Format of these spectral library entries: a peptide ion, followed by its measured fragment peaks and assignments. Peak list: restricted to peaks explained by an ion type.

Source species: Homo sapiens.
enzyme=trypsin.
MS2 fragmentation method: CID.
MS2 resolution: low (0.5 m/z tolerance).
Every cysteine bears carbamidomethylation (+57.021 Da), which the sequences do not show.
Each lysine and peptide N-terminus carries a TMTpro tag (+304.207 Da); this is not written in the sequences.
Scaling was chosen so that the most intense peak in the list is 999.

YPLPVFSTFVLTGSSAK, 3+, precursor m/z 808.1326
```
{451.3, 999} y(1)
{452.2, 100} y(1) 13C
{522.4, 869} y(2)
{523.3, 214} y(2) 13C
{609.4, 337} y(3)
{696.4, 186} y(4)
{728.9, 313} b(10)++
{735.5, 165} y(5)-H2O
{753.5, 304} y(5)
{775.2, 110} y(12)++
{785.4, 410} b(11)++
{835.9, 547} b(12)++
{854.5, 158} y(6)
{854.9, 390} b(13)-H2O++
{864.0, 86} b(13)++ or y(14)-H2O++
{907.4, 303} b(14)++
{978.0, 503} y(16)++
```
Assignment confidence: confident

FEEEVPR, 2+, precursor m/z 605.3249
```
{255.2, 214} y(2)-NH3
{272.2, 134} y(2)
{371.2, 651} y(3)
{452.3, 332} b(1)
{453.3, 97} b(1) 13C
{500.3, 562} y(4)
{581.3, 313} b(2)
{582.3, 91} b(2) 13C
{596.3, 553} precursor-H2O++
{629.3, 383} y(5)
{630.2, 91} y(5) 13C
{682.3, 82} a(3)
{710.4, 537} b(3)
{758.4, 217} y(6)
{839.5, 999} b(4)
{840.4, 152} b(4) 13C
{938.5, 583} b(5)
```
Assignment confidence: confident

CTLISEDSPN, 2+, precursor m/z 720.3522
```
{230.2, 320} y(2)
{317.2, 59} y(3)
{414.2, 34} y(4)-H2O
{432.2, 28} y(4)
{465.3, 24} b(1)
{561.2, 44} y(5)
{630.3, 117} y(6)-H2O
{648.3, 481} y(6)
{649.3, 89} y(6) 13C
{679.5, 117} b(3)
{680.4, 34} b(3) 13C
{711.3, 273} precursor-H2O++
{743.4, 22} y(7)-H2O
{761.3, 53} y(7)
{792.5, 743} b(4)
{793.5, 135} b(4) 13C
{879.5, 117} b(5)
{1008.6, 134} b(6)
{1009.6, 30} b(6) 13C
{1123.6, 145} b(7)
{1124.6, 39} b(7) 13C
{1192.6, 42} b(8)-H2O
{1210.6, 999} b(8)
{1211.6, 297} b(8) 13C
```
Assignment confidence: confident

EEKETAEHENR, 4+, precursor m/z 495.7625
```
{289.2, 367} y(2)
{418.2, 323} y(3)
{428.7, 568} y(7)++
{434.3, 339} b(1)
{555.2, 580} y(4)
{562.8, 999} b(4)++
{563.4, 802} b(2)
{564.5, 369} b(2) 13C
{613.3, 417} b(5)++
{648.8, 390} b(6)++
{684.3, 249} y(5)
{713.4, 622} b(7)++
{755.3, 240} y(6)
```
Assignment confidence: confident